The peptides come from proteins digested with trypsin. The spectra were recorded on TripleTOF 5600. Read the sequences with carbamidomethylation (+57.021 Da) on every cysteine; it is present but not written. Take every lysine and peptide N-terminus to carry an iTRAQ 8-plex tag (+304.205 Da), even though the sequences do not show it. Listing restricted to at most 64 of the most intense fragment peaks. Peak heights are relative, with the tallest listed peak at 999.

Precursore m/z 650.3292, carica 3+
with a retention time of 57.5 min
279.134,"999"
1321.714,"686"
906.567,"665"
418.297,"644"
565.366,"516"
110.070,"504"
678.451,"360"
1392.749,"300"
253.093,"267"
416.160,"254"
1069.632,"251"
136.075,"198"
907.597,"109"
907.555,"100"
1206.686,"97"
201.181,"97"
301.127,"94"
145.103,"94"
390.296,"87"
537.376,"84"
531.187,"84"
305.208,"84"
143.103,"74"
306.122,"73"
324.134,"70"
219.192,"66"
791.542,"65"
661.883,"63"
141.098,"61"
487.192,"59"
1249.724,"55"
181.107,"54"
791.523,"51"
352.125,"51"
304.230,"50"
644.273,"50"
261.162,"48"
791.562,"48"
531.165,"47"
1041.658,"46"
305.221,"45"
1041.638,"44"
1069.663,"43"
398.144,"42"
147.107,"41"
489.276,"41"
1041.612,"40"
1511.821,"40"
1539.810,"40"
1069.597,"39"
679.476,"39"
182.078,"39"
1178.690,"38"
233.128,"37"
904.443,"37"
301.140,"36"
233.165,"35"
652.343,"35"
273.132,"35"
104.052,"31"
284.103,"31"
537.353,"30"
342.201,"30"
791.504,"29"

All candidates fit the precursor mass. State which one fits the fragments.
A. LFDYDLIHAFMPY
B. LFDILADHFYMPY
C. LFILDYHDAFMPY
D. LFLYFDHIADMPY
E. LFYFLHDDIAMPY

Best fit: C
b and y ions matched: 7 for A, 6 for B, 11 for C, 6 for D and 5 for E.

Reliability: almost certain
Peaks accounted for: 279.134: y2, 418.297: b1, 565.366: b2, 678.451: b3, 791.542: b4, 906.567: b5, 1069.632: b6, 1206.686: b7, 1321.714: b8, 1392.749: b9, 1539.810: b10, 537.376: a2, 1041.638: a6, 1178.690: a7, 1511.821: a10, 233.165: internal-FI-CO, 253.093: internal-HD, 261.162: internal-FI, 324.134: internal-HDA, 342.201: internal-ILD, 416.160: internal-DYH, 487.192: internal-YHDA, 489.276: internal-FILD, 531.187: internal-DYHD, 104.052: immonium M, 110.070: immonium H, 136.075: immonium Y